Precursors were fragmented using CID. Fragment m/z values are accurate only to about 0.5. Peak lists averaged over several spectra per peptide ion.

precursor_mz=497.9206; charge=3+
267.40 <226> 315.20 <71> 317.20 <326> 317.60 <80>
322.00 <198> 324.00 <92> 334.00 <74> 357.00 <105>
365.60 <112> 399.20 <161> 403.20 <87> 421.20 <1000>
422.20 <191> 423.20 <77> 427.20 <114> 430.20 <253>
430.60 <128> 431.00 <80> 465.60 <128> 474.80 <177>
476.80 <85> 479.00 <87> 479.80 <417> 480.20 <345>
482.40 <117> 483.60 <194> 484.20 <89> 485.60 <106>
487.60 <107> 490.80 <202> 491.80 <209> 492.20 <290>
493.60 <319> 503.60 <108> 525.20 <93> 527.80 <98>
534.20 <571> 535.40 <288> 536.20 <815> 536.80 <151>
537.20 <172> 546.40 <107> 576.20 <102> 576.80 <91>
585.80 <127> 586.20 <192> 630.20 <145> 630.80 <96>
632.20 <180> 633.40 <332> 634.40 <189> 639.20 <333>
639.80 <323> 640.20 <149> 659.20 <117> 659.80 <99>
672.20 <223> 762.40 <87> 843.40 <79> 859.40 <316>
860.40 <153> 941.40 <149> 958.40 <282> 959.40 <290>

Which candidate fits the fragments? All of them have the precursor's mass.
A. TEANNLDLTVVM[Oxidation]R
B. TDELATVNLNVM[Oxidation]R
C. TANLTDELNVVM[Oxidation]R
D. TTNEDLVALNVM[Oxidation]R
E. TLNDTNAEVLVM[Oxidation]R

The answer is E.

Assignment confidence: 0.99
Interpreted peaks:
  322.00 y2+
  421.20 y3+
  534.20 y4+
  633.40 y5+
  317.20 y5++
  762.40 y6+
  639.20 y11++
  365.60 b7++
  859.40 b8+
  430.20 b8++
  958.40 b9+
  479.80 b9++
  536.20 b10++
  585.80 b11++
  403.20 y3-H2O+
  427.20 b4-NH3+
  659.20 b6+ or b12++
  492.20 precursor-H2O+++
  422.20 y3+ 13C
  860.40 b8+ 13C